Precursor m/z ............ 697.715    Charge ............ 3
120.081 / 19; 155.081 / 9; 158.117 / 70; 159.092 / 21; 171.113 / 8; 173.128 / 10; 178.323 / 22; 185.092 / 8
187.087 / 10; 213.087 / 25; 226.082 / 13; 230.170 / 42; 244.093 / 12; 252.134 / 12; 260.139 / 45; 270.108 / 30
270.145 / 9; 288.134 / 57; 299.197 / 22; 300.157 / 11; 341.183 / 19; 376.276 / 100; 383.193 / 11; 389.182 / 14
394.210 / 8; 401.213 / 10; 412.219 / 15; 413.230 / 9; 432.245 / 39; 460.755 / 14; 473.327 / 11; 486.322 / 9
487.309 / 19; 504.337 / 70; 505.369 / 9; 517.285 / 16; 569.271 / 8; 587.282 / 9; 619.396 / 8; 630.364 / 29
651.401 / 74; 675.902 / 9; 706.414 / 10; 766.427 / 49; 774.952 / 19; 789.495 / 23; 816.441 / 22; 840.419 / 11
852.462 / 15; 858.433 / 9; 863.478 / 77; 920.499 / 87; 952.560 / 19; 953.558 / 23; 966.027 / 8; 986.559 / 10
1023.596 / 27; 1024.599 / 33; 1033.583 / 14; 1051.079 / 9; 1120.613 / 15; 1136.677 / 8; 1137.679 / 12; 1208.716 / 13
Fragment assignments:
m/z 120.081: immonium F
m/z 155.081: int GP
m/z 159.092: immonium W
m/z 171.113: int GL
m/z 185.092: int PD-CO
m/z 213.087: int PD
m/z 230.170: intact tag
m/z 260.139: a2
m/z 270.108: int GPD
m/z 288.134: b2
m/z 300.157: int IEG
m/z 376.276: y1
m/z 383.193: int IGPD
m/z 401.213: b3
m/z 432.245: y5++
m/z 460.755: y6++
m/z 486.322: y2-H2O
m/z 487.309: y2-NH3
m/z 504.337: y2
m/z 569.271: b5-H2O
m/z 587.282: b5
m/z 651.401: y3
m/z 766.427: y4
m/z 840.419: b8-H2O
m/z 858.433: b8
m/z 863.478: y5
m/z 920.499: y6
m/z 1033.583: y7
m/z 1120.613: y8
Leading candidate: TWIEGLTGLSIGPDFQK(tmt)
Reliability: 99%
Calculated mass: 2090.1251 Da
Share of listed intensity explained: 61%
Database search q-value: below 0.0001
Species: Homo sapiens
Precursor neutral mass: 2090.123 Da
Residues whose order the peaks leave open: T1-W2, E4-G5, L6-G8

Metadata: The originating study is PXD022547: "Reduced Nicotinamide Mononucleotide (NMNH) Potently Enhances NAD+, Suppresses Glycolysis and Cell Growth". Taxon: Homo sapiens. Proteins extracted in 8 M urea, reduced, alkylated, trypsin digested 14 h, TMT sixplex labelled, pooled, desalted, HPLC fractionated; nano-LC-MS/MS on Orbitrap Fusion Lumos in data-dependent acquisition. Sample conditions: material: cultured cells. Peptides were generated by digestion with trypsin. The spectra come from Orbitrap Fusion Lumos, and fragmentation was by HCD.